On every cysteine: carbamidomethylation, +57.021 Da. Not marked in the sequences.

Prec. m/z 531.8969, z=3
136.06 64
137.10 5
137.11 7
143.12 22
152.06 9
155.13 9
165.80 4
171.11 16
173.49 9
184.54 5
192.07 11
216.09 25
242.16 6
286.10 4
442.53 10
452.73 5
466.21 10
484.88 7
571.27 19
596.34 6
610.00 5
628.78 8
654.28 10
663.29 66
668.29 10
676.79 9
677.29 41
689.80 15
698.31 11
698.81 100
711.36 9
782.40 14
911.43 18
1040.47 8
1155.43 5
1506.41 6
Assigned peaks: [(155.13, "y1+ +K(+8)"), (242.16, "y2+ +S"), (596.34, "y5+ +R(+10)TS"), (711.36, "y6+ +D"), (782.40, "y7+ +A"), (911.43, "y8+ +E"), (1040.47, "y9+ +E"), (571.27, "y10++ +T"), (628.78, "y11++ +D"), (171.11, "b2+ +VA"), (137.11, "y1-H2O+"), (663.29, "y12-H3PO4++"), (698.81, "y13-H3PO4++"), (143.12, "a2+")]
Leading candidate: VAS(ph)DTEEADR(+10)TSSK(+8) - confident, 99%
Chemical formula: C46[13C]12H99N12[15N]6O31P; Calculated monoisotopic mass: 1592.6686 Da; Mass error: +0.2 ppm; Cleavages seen: 10 of 13; From protein: Arginine-glutamic acid dipeptide repeats protein (RERE, Q9P2R6); Residues: 654-667; Precursor neutral mass: 1592.669 Da; Residues whose order the peaks leave open: V1-A2, R10-S12

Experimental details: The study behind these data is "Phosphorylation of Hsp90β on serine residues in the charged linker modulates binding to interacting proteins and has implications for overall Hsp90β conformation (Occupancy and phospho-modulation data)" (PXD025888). The sample comes from Homo sapiens. The data come from Orbitrap Fusion.